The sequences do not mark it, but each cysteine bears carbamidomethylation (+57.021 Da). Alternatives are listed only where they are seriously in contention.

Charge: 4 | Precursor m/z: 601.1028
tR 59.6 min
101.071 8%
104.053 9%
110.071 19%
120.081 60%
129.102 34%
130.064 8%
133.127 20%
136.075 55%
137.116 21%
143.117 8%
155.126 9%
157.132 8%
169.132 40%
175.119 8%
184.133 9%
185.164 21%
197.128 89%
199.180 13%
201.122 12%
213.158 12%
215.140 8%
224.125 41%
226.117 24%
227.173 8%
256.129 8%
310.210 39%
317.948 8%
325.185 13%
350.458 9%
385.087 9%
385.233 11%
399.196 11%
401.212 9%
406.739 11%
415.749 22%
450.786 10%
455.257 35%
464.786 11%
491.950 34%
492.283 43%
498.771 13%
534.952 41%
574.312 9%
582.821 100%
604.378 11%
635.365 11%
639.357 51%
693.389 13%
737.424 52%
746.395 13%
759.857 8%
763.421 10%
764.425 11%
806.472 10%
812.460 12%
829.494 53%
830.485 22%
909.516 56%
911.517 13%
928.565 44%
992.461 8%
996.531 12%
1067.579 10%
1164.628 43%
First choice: KKTVFPGAVPVLPASPPPKDSLR - 99%
Calculated mass: 2400.3893 Da | Source protein: Epidermal growth factor receptor substrate 15-like 1 (EPS15L1, Q9UBC2) | Location: 215-237 | Organism: Homo sapiens | Order not shown by the fragments: T3-F5, P6-A8, P10-V11, P17-L22
Assignments:
  120.081 imm F
  129.102 b2^2+
  169.132 internal-VP-28
  175.119 y1
  185.164 internal-VL-28
  197.128 internal-VP
  201.122 internal-TV
  213.158 internal-VL
  226.117 internal-PGA
  256.129 internal-PAS
  310.210 internal-PVL
  325.185 internal-PGAV
  406.739 y7^2+
  455.257 y8^2+
  464.786 b9^2+
  491.950 y14^3+
  492.283 y14^3+ iso1
  498.771 y9^2+
  574.312 y11-17^2+
  582.821 y11^2+
  604.378 b5
  639.357 y12^2+
  737.424 y14^2+
  812.460 y7
  829.494 b8
  909.516 y8
  928.565 b9
  996.531 y9
  1067.579 y10
  1164.628 y11

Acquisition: The biological material was derived from Homo sapiens. Experimental condition: extract: whole proteome; method: triplex SILAC (light/medium/heavy), basic reversed-phase fractionation, Q Exactive; silac mix: light lenalidomide 1 uM, medium lenalidomide 10 uM, heavy DMSO; fraction: 24. The proteins underwent trypsin digestion. Fragmentation type: HCD.